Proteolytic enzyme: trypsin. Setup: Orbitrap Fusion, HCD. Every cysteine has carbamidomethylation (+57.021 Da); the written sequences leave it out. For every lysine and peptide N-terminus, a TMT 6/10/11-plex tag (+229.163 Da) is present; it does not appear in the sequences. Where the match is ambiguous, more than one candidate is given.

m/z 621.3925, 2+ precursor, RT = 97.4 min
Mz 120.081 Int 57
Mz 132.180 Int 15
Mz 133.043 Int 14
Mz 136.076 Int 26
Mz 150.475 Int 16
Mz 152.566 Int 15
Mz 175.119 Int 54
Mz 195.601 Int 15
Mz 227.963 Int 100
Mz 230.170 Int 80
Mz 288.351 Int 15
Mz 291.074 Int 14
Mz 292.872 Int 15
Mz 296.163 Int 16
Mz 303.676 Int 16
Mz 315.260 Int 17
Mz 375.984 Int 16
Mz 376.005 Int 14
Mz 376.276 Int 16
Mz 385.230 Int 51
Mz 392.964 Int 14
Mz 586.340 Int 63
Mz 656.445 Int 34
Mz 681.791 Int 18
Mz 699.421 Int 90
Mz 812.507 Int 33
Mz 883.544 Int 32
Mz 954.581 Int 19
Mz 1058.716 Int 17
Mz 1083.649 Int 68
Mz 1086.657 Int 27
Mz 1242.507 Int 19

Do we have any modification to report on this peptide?
No, none to report.

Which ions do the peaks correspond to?
175.119 y1+, 230.170 intact tag, 315.260 a1+, 586.340 b3+, 656.445 y6+, 699.421 b4+, 812.507 b5+, 883.544 b6+, 954.581 b7+

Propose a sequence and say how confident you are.
* LNELLAALR	near certain, 99%